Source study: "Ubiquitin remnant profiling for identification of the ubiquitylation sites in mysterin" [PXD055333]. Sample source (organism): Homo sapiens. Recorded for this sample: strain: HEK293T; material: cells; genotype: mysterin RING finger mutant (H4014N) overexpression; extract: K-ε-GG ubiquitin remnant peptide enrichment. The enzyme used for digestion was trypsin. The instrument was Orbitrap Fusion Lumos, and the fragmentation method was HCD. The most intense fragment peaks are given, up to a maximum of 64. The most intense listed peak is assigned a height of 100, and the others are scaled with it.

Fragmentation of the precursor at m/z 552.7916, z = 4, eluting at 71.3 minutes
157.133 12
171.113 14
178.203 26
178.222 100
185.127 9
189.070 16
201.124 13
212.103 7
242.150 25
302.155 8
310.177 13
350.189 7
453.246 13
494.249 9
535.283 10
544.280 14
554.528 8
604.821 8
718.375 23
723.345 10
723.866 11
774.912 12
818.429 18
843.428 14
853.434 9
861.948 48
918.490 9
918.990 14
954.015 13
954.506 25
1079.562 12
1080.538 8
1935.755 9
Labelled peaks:
310.177	y2 +YK
544.280	y4 +AY
843.428	y7 +EAV
1079.562	y9 +HV
718.375	y11++ +NK[GG]
774.912	y12++ +L
818.429	y13++ +S
861.948	y14++ +S
918.490	y15++ +L
954.015	y16++ +A
189.070	b2 +MG
302.155	b3 +L
853.434	y14-NH3++
242.150	internal GLA
494.249	internal NK[GG]H
918.990	y15++ isotope
Sequence: MGLALSSLNK[GG]HVEAVAYYK (confidence 99%)
Molecular formula: C99H158N26O29S; Theoretical neutral mass: 2207.1409 Da; Error: -1.6 ppm; Explained intensity: 47%; Cleavages seen: 11 of 18; Protein: Small glutamine-rich tetratricopeptide repeat-containing protein alpha (SGTA, O43765); Residues: 165-183